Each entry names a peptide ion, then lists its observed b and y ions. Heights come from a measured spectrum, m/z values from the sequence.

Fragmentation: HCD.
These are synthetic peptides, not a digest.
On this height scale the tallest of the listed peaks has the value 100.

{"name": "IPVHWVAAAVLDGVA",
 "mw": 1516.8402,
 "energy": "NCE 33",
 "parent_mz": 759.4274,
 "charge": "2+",
 "masses": [189.123,310.213,437.750,447.271,473.269,522.803,579.345,633.351,636.859,715.398,732.419,803.456,874.493,945.531,1044.599,1157.683,1272.710,1329.731],
 "heights": [10,4,8,7,31,14,4,10,9,4,20,14,20,100,70,6,5,18],
 "label": ["y2+","b3+","b8++","b4+","b9++","b10++","b11++","b5+","b12++","y8+","b6+","b7+","b8+","b9+","b10+","b11+","b12+","b13+"]}

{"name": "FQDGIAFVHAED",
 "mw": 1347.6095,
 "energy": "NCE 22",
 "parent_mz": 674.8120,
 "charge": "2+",
 "masses": [134.045,276.134,391.161,448.183,471.183,561.267,570.252,601.278,632.304,717.320,788.357,901.441,958.463,1073.490],
 "heights": [9,81,27,12,19,24,20,10,10,30,70,8,22,100],
 "label": ["y1+","b2+","b3+","b4+","y4+","b5+","y5+","y11++","b6+","y6+","y7+","y8+","y9+","y10+"]}

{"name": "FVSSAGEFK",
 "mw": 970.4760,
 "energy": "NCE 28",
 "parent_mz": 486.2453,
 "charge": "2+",
 "masses": [147.113,247.144,294.181,334.176,412.711,423.224,480.245,551.282,638.314,678.309,725.346,824.415],
 "heights": [2,23,7,2,1,1,4,4,7,1,100,7],
 "label": ["y1+","b2+","y2+","b3+","y8++","y3+","y4+","y5+","y6+","b7+","y7+","y8+"]}

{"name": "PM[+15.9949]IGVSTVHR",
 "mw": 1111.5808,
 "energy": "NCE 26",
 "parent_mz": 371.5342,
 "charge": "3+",
 "masses": [156.593,175.119,206.127,245.095,256.651,300.167,312.178,349.701,358.180,378.212,411.246,415.201,434.754,508.271,512.294,514.269,599.326,601.301,702.349,755.416],
 "heights": [13,60,9,38,17,33,100,8,23,11,82,42,12,10,40,36,48,13,8,20],
 "label": ["y2++","y1+","y3++","b2+","y4++","y5++","y2+","y6++","b3+","y7++","y3+","b4+","y8++","y9++","y4+","b5+","y5+","b6+","b7+","y7+"]}

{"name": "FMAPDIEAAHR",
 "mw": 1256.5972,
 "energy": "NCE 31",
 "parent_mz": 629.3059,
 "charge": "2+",
 "masses": [175.119,279.116,312.178,348.693,350.153,383.215,406.206,454.252,454.733,490.251,583.295,696.379,811.406,908.458,979.496,1110.536],
 "heights": [8,55,3,3,11,7,4,18,89,32,25,29,26,100,44,2],
 "label": ["y1+","b2+","y2+","y6++","b3+","y3+","y7++","y4+","y8++","y9++","y5+","y6+","y7+","y8+","y9+","y10+"]}

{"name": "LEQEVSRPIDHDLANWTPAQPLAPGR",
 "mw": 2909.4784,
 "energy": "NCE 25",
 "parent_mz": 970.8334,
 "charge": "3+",
 "masses": [175.119,232.140,243.134,329.193,371.193,400.230,453.761,500.235,504.285,513.314,599.304,610.367,652.833,710.347,738.426,766.889,802.407,803.920,809.463,842.437,859.429,872.450,906.516,929.963,939.489,952.469,1002.992,1007.563,1035.032,1051.519,1052.573,1087.037,1113.082,1151.067,1156.598,1167.600,1193.643,1206.133,1256.135,1270.654,1291.654,1304.659,1307.686,1378.723,1419.686,1491.807,1532.770,1603.807,1606.834,1717.850,1903.930],
 "heights": [2,1,1,32,1,8,10,2,4,1,1,34,3,18,5,20,29,2,3,7,38,4,100,6,12,37,40,34,2,1,3,3,1,14,2,7,13,1,3,1,9,2,12,6,1,2,1,2,1,1,1],
 "label": ["y1+","y2+","b2+","y3+","b3+","y4+","y9++","b4+","y10++","y5+","b5+","y6+","b11++","b12++","y7+","b13++","b14++","y15++","y8+","b7+","b15++","y16++","y9+","y17++","b8+","b16++","b17++","y10+","y19++","b18++","b9+","b19++","y20++","b20++","y21++","b10+","y11+","y22++","b22++","y23++","b23++","b11+","y12+","y13+","b12+","y14+","b13+","b14+","y15+","b15+","b16+"]}

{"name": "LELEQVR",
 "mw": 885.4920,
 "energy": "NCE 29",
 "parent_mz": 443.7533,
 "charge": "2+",
 "masses": [175.119,243.134,274.187,322.690,356.218,402.246,485.261,531.289,644.373,773.415],
 "heights": [6,35,4,2,1,13,1,26,100,34],
 "label": ["y1+","b2+","y2+","y5++","b3+","y3+","b4+","y4+","y5+","y6+"]}